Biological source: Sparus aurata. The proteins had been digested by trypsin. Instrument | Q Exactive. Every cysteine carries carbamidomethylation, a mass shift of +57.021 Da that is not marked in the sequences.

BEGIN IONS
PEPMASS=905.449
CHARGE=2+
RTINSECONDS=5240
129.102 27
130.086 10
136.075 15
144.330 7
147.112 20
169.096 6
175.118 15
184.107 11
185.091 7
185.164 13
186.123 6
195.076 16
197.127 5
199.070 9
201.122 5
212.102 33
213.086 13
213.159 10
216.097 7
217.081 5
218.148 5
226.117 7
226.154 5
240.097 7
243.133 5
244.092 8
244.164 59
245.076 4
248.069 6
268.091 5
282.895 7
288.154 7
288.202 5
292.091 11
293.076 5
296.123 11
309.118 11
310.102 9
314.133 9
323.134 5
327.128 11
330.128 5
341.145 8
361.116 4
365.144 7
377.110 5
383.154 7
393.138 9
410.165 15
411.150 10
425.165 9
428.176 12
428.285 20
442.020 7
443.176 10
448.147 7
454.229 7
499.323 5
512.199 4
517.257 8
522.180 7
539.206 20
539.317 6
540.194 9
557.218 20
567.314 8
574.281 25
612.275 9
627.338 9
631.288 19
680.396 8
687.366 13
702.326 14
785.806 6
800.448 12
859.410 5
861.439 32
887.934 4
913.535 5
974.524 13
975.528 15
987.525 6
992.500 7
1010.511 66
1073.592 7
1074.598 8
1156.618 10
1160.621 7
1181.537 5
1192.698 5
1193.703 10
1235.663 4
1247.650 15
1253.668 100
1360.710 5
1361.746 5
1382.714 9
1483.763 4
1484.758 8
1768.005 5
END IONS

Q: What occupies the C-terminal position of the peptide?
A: K, that is, lysine.

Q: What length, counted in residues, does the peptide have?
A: Residue count: 18.

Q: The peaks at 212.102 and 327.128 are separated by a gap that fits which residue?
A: The residue mass of aspartate (D) is 115.027, which matches the gap of 115.026.

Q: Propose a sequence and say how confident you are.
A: NPDTEPGGELLLGGTDPK, confident, 99%

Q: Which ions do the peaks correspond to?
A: 147.112 y1 | 244.164 y2 | 517.257 y5 | 574.281 y6 | 687.366 y7 | 800.448 y8 | 913.535 y9 | 1156.618 y12 | 1253.668 y13 | 627.338 y13 2+ | 1382.714 y14 | 1483.763 y15 | 212.102 b2 | 327.128 b3 | 428.176 b4 | 557.218 b5 | 129.102 y1-H2O | 130.086 y1-NH3 | 226.154 y2-H2O | 1235.663 y13-H2O | 195.076 b2-NH3 | 309.118 b3-H2O | 310.102 b3-NH3 | 410.165 b4-H2O | 411.150 b4-NH3 | 539.206 b5-H2O | 540.194 b5-NH3 | 184.107 a2 | 185.091 PD-CO internal | 199.070 DT-H2O internal | 213.086 PD internal | 216.097 GGT internal | 217.081 DT internal | 243.133 EL internal | 244.092 GGE internal | 296.123 PDT-H2O internal | 314.133 PDT internal | 341.145 EPGG internal | 443.176 PDTE internal | 454.229 PGGEL internal | 567.314 PGGELL internal | 1484.758 y15 iso1

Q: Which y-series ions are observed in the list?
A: y1, y2, y5, y6, y7, y8, y9, y12, y13, y14 and y15.

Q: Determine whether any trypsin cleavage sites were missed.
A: It has none.

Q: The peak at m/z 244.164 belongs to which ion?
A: At m/z 244.164 the ion is y2, which denotes the last 2 residues (PK), charge 1+.

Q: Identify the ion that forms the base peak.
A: The signal at m/z 1253.668 corresponds to y13, namely the last 13 residues (PGGELLLGGTDPK), charge 1+.